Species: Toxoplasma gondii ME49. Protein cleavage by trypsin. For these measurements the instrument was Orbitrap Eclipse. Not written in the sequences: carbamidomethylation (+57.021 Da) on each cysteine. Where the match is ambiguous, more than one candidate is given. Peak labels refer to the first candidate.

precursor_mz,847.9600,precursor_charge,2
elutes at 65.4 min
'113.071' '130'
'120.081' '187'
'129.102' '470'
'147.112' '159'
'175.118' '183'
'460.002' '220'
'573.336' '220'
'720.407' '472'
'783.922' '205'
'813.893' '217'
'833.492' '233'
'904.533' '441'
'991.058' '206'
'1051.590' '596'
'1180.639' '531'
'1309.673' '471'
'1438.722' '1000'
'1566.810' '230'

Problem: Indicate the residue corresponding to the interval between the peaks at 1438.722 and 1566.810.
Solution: The difference is 128.088, which corresponds to lysine (K), residue mass 128.095.

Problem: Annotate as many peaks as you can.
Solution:
175.118 → y1+ +R
573.336 → y5+
720.407 → y6+ +F
833.492 → y7+ +L
904.533 → y8+ +A
1051.590 → y9+ +F
1180.639 → y10+ +E
1309.673 → y11+ +E
1438.722 → y12+ +E
1566.810 → y13+ +K
783.922 → y13++
120.081 → imm(F)

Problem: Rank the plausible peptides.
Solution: KKEEEFALFLSTPR
Confidence: 99%

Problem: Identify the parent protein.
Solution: Uncharacterized protein (TGME49_309600, A0A125YR84), residues 497 to 510.

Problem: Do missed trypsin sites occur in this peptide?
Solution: Cleavage did not occur after K1 and K2; the total is 2.

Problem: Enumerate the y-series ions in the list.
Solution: y1, y5, y6, y7, y8, y9, y10, y11, y12 and y13.

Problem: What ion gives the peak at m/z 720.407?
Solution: The ion at m/z 720.407 is y6+, corresponding to the last 6 residues (FLSTPR), charge 1+.